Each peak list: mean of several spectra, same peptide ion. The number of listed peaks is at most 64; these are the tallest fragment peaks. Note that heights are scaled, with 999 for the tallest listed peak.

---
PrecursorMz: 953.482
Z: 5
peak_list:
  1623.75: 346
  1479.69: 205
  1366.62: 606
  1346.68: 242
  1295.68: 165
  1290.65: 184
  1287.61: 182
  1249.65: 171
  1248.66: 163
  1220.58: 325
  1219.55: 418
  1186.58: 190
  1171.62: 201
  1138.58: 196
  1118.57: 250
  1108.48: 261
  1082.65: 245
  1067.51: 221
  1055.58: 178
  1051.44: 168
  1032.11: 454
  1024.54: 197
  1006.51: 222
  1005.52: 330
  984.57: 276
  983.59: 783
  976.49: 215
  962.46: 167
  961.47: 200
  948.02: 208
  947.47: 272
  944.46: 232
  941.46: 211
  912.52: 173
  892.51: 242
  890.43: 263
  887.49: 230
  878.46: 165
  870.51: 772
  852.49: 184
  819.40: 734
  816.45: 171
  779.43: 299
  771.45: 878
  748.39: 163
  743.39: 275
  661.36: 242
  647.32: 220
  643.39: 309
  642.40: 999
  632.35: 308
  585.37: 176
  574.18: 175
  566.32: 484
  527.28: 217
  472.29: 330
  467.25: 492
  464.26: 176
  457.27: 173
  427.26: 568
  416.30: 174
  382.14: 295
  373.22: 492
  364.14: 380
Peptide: MSYVEGLLSSN(deam)QKDVLMEEIVAN(deam)YHANTKDAEVVLVEGLVPTR
How sure: possible
Lower-ranked matches: MSYVEGLLSSN(deam)QKDVLMEEIVANYHAN(deam)TKDAEVVLVEGLVPTR [unlikely]; MSYVEGLLSSNQKDVLMEEIVAN(deam)YHAN(deam)TKDAEVVLVEGLVPTR [unlikely]
Protein match: Phosphate acetyltransferase (pta, P0A9M8)
Location: 72-114
Organism: Escherichia coli
Fragment matches, assuming the first:
y3: 373.22
y4: 472.29
y5: 585.37
y6: 642.40
y7: 771.45
y8: 870.51
y9: 983.59
y10: 1082.65
y19++: 1024.54
y23++: 1248.66
b3: 382.14
b10: 1067.51
y8-H2O: 852.49
b3-H2O: 364.14
b9-H2O: 962.46
y6 M+1: 643.39

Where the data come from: The sample under study is from Escherichia coli. Note that fragmentation was by HCD.